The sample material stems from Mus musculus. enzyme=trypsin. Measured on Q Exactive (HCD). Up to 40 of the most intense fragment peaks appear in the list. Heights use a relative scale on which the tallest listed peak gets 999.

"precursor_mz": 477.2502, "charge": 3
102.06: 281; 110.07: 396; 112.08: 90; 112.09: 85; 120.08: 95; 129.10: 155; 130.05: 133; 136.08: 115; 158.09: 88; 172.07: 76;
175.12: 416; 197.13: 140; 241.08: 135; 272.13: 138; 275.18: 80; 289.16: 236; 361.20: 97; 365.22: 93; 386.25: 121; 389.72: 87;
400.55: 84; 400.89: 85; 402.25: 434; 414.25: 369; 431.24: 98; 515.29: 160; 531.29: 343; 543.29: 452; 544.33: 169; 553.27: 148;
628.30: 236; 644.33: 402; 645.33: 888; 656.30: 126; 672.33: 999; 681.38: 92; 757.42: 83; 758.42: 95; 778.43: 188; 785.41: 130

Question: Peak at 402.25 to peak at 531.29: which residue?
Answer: Gap: 129.04 | Match: glutamate (E) | Residue mass: 129.04

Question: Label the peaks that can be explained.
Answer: 175.12: y1 +R, 289.16: y2 +N, 402.25: y3 +L, 531.29: y4 +E, 645.33: y5 +N, 758.42: y6 +I, 158.09: y1-NH3, 272.13: y2-NH3, 628.30: y5-NH3, 102.06: immonium E, 112.09: immonium R-NH3

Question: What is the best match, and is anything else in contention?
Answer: RTREEINELNR
Assignment confidence: 90%
Alternative assignments: none